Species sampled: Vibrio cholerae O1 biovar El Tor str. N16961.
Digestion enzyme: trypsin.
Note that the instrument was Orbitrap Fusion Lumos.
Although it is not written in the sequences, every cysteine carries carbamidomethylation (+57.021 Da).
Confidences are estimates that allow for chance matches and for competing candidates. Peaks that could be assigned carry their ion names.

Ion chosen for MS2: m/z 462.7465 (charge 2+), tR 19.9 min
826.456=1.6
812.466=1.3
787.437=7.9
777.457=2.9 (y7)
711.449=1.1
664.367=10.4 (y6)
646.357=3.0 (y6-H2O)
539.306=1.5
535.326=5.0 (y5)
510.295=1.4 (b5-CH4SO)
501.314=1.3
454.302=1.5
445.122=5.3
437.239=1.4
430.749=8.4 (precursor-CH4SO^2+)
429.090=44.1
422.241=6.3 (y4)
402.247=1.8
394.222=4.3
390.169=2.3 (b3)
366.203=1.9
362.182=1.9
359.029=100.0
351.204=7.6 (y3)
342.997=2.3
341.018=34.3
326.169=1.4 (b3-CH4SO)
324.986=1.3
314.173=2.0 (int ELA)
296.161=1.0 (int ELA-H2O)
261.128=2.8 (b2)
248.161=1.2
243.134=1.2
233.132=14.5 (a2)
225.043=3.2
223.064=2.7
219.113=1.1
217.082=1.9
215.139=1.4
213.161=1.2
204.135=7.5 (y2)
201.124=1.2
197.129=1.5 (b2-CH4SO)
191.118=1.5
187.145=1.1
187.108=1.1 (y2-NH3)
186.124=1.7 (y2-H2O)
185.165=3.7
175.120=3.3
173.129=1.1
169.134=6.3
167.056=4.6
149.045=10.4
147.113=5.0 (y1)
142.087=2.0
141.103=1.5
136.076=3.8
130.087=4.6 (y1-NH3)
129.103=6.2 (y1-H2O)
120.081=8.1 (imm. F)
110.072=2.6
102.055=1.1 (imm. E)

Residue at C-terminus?
That is lysine (K).

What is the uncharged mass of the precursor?
Applying (m/z − 1.00728) × 2 yields 923.478 Da.

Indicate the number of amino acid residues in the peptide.
Its length is 8 residues.

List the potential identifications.
* M[Oxidation]IELAFGK (firm, 99%)

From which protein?
Ribosome association toxin RatA (ratA, P0C6Q0), residues 114 to 121.